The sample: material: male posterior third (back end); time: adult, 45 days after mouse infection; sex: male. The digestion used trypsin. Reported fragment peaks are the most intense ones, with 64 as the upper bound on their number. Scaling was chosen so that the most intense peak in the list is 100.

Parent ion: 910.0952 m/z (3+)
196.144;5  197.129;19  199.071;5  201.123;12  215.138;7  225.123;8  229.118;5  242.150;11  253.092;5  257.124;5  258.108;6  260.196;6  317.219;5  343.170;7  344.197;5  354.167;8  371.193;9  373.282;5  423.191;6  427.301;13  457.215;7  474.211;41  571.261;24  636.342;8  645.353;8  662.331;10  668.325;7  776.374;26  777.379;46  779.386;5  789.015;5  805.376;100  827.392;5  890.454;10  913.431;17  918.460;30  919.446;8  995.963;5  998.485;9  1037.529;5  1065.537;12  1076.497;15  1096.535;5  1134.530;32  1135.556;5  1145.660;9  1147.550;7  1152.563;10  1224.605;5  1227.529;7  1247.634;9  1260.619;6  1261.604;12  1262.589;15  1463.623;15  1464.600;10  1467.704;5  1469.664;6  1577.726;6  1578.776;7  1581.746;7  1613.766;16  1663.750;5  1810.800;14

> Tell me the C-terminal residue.
Arginine, i.e. R.

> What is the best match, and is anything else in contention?
RGEMPPHIFSISDNAYHNMLQDR [high]

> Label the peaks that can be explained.
201.123,int(SI)
242.150,int(LQ)
343.170,b3
457.215,y7^2+
474.211,b4
571.261,b5
662.331,y5
668.325,b6
776.374,y6
777.379,a7
805.376,b7
913.431,y7
918.460,b8
1037.529,a9
1065.537,b9
1076.497,y8
1134.530,b10-H2O
1135.556,b10-NH3
1147.550,y9
1152.563,b10
1247.634,b11-H2O
1463.623,y12
1467.704,b13
1581.746,b14
1663.750,y14
1810.800,y15

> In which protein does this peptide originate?
Paramyosin (A0A3Q0KIP4), residues 141 to 163 (other genes whose proteins hold it: 2).

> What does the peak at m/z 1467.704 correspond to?
The signal at m/z 1467.704 is annotated b13: the first 13 residues (RGEMPPHIFSISD), charge 1+.